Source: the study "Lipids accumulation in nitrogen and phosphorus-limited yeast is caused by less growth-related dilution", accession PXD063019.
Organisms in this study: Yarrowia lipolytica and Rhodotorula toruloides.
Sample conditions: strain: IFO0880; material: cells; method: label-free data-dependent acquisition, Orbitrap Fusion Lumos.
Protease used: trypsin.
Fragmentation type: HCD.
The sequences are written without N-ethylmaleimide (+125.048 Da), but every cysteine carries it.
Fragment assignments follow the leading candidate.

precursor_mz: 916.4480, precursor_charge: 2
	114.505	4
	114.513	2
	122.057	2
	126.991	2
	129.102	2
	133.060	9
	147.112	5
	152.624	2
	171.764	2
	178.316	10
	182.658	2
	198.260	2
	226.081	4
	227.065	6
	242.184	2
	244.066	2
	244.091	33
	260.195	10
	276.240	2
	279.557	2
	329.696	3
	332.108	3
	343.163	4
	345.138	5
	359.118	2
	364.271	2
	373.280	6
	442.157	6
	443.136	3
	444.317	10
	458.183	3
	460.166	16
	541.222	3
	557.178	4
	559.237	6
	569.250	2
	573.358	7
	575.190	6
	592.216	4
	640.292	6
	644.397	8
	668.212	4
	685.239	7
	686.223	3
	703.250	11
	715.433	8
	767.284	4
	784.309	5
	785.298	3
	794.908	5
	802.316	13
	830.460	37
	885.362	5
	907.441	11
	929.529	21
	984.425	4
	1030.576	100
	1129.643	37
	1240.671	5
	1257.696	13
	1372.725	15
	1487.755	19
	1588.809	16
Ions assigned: 129.102 = y1-H2O; 147.112 = y1; 226.081 = b2-H2O; 227.065 = b2-NH3; 242.184 = y2-H2O; 244.091 = b2; 260.195 = y2; 332.108 = int(TDD); 345.138 = b3; 359.118 = int(DDQ); 373.280 = y3; 442.157 = b4-H2O; 443.136 = b4-NH3; 444.317 = y4; 458.183 = int(DDQV); 460.166 = b4; 557.178 = b5-H2O; 573.358 = y5; 575.190 = b5; 644.397 = y6; 685.239 = b6-H2O; 686.223 = b6-NH3; 703.250 = b6; 715.433 = y7; 784.309 = b7-H2O; 785.298 = b7-NH3; 794.908 = y15(2+); 802.316 = b7; 830.460 = y8; 885.362 = b8-H2O; 907.441 = p-H2O(2+); 929.529 = y9; 984.425 = b9-H2O; 1030.576 = y10; 1129.643 = y11; 1240.671 = y12-NH3; 1257.696 = y12; 1372.725 = y13; 1487.755 = y14; 1588.809 = y15
Candidate: DQTDDQVTVDAAEAILK (99%)
Chemical formula: C76H126N20O32; Calculated monoisotopic mass: 1830.8847 Da; Precursor error: -1.8 ppm; Matched intensity: 86%; Backbone bonds with an ion: 15 of 16; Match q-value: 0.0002; Observed mass: 1830.881 Da; Order taken from the database: D1-Q2